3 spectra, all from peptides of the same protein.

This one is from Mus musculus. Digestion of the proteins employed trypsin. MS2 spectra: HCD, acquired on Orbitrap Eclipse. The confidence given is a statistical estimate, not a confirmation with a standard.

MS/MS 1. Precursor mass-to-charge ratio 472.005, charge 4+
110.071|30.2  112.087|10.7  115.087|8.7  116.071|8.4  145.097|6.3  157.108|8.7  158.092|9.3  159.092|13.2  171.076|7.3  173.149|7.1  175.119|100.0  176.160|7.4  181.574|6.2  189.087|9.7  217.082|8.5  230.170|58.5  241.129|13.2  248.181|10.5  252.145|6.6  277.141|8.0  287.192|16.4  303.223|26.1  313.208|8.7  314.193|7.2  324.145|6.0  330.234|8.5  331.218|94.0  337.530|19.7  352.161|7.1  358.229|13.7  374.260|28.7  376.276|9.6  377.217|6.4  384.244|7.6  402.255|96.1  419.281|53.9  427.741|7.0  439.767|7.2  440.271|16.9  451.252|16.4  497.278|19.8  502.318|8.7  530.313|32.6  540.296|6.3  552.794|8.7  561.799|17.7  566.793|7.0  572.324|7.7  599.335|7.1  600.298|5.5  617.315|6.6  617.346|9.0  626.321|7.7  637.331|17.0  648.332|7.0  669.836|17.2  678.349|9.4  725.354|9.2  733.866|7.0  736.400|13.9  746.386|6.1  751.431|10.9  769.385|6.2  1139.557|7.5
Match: [TMT6plex]-TAQSEETRVWHRR
Estimated confidence: confident
Identified fragments: 110.071 (imm(H)), 112.087 (imm(R-NH3)), 157.108 (y1-H2O), 158.092 (y1-NH3), 159.092 (imm(W)), 175.119 (y1), 189.087 (internal-SE-CO), 217.082 (internal-SE), 230.170 (whole tag), 303.223 (a1), 313.208 (y2-H2O), 314.193 (y2-NH3), 324.145 (internal-WH), 331.218 (b1), 337.530 (y7 3+), 374.260 (a2), 377.217 (y5 2+), 384.244 (b2-H2O), 402.255 (b2), 451.252 (y3-NH3), 497.278 (y7-NH3 2+), 502.318 (a3), 530.313 (b3), 561.799 (y8-NH3 2+), 566.793 (b8 2+), 599.335 (b4-H2O), 617.346 (b4), 626.321 (y9-NH3 2+), 637.331 (y4-NH3), 669.836 (y10-NH3 2+), 678.349 (y10 2+), 733.866 (y11-NH3 2+), 736.400 (y5-NH3), 746.386 (b5), 769.385 (b11-NH3 2+)

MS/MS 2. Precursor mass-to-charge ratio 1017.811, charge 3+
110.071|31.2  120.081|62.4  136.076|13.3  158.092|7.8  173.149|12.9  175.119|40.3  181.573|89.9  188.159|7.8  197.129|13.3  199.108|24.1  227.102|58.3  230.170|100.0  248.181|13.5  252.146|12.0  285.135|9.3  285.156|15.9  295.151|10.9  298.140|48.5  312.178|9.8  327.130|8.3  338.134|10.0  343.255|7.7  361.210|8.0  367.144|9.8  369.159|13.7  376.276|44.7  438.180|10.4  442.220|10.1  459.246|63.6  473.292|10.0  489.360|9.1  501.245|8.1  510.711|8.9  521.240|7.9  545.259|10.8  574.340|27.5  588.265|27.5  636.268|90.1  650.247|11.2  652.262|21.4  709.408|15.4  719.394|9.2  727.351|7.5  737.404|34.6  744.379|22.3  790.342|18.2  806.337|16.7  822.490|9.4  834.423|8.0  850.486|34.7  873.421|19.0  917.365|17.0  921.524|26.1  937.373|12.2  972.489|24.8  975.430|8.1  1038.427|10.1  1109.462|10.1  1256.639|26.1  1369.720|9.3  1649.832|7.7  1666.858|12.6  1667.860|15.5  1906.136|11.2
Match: [TMT6plex]-MC[Carbamidomethyl]DPGM[Oxidation]TAFEPEALGNLVEGLDFHR
Estimated confidence: confident
Identified fragments: 110.071 (imm(H)), 120.081 (imm(F)), 158.092 (y1-NH3), 175.119 (y1), 230.170 (whole tag), 285.156 (internal-LGN), 295.151 (y2-NH3), 298.140 (internal-PEA), 312.178 (y2), 361.210 (b1), 442.220 (y3-NH3), 459.246 (y3), 521.240 (b2), 636.268 (b3), 727.351 (y6-NH3), 744.379 (y6), 790.342 (b5), 873.421 (y7), 937.373 (b6), 972.489 (y8), 1038.427 (b7), 1109.462 (b8), 1256.639 (y11), 1369.720 (y12), 1649.832 (y15-NH3), 1666.858 (y15), 1667.860 (y15 M+1)

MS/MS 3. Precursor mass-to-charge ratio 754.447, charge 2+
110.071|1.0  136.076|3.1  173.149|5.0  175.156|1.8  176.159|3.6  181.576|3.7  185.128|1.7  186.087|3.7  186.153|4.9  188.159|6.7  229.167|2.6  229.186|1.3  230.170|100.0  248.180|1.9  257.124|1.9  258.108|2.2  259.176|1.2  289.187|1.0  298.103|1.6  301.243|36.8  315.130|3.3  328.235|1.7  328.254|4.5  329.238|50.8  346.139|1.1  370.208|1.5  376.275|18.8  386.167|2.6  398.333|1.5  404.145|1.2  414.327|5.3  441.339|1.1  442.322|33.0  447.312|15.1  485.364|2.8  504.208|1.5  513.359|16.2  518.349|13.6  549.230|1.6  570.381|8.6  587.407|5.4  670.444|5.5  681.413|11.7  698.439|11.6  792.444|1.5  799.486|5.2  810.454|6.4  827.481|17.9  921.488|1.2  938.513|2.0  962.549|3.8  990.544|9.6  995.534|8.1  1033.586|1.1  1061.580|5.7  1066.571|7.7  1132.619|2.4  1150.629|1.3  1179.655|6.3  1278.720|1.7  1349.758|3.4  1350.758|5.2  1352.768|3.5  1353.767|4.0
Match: [TMT6plex]-VLAGQEYAAK[TMT6plex]
Estimated confidence: confident
Identified fragments: 136.076 (imm(Y)), 185.128 (internal-LA), 186.087 (internal-GQ), 230.170 (whole tag), 257.124 (internal-AGQ), 258.108 (internal-QE), 301.243 (a1), 315.130 (internal-GQE), 329.238 (b1), 370.208 (internal-LAGQ), 376.275 (y1), 386.167 (internal-AGQE), 414.327 (a2), 442.322 (b2), 447.312 (y2), 485.364 (a3), 513.359 (b3), 518.349 (y3), 570.381 (b4), 670.444 (a5), 681.413 (y4), 698.439 (b5), 792.444 (y5-H2O), 799.486 (a6), 810.454 (y5), 827.481 (b6), 921.488 (y6-NH3), 938.513 (y6), 962.549 (a7), 990.544 (b7), 995.534 (y7), 1033.586 (a8), 1061.580 (b8), 1066.571 (y8), 1132.619 (b9), 1179.655 (y9)

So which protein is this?
Calcium/calmodulin-dependent protein kinase type II subunit alpha (Camk2a, P11798).

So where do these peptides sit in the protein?
VLAGQEYAAK (33-42), MCDPGMTAFEPEALGNLVEGLDFHR (372-396), TAQSEETRVWHRR (446-458).

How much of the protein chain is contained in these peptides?
Together they cover 48 out of 478 residues (10%).